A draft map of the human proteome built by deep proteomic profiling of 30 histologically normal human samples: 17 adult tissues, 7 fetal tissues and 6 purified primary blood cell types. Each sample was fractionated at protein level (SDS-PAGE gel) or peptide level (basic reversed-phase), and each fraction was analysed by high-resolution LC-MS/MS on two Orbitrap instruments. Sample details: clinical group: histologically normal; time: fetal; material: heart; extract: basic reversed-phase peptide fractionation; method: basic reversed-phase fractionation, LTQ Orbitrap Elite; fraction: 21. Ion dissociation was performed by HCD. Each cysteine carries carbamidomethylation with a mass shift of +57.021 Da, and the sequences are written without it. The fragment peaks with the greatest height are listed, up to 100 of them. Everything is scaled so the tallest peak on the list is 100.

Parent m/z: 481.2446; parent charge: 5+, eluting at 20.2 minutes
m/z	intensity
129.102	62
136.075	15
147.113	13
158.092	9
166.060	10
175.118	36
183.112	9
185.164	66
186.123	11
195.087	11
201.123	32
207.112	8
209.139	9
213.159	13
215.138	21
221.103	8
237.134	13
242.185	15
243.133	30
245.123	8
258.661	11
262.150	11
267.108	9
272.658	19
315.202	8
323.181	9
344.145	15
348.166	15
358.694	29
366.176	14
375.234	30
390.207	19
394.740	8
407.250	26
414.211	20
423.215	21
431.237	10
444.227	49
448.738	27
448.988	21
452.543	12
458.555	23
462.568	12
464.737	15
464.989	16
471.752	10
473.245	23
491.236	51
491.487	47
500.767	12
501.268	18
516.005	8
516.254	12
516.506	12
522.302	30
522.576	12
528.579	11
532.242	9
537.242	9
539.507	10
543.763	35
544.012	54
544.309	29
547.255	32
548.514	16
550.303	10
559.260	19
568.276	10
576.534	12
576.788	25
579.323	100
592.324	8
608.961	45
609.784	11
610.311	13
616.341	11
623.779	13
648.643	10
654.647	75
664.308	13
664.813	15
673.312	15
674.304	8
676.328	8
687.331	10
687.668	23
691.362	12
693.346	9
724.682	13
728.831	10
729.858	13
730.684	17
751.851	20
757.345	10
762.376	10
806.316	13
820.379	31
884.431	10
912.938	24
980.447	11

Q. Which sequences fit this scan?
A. VIEVHGKHEERQDEHGFISR
Confidence: 99%

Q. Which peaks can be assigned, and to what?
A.
158.092	y1-NH3
175.118	y1
185.164	a2
213.159	b2
245.123	y2-NH3
262.150	y2
323.181	int(HGK)
348.166	int(EVH-H2O)
358.694	y6 2+
366.176	int(EVH)
375.234	y3
414.211	y7-H2O 2+
423.215	y7 2+
458.555	y11 3+
522.302	y4
547.255	y13 3+
579.323	y5
608.961	y15 3+
654.647	y16 3+
687.331	y11 2+
687.668	y17 3+
730.684	y18 3+
751.851	y12 2+
820.379	y13 2+
884.431	y14 2+
912.938	y15 2+

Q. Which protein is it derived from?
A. Alpha-crystallin B chain (CRYAB, P02511), residues 97 to 116.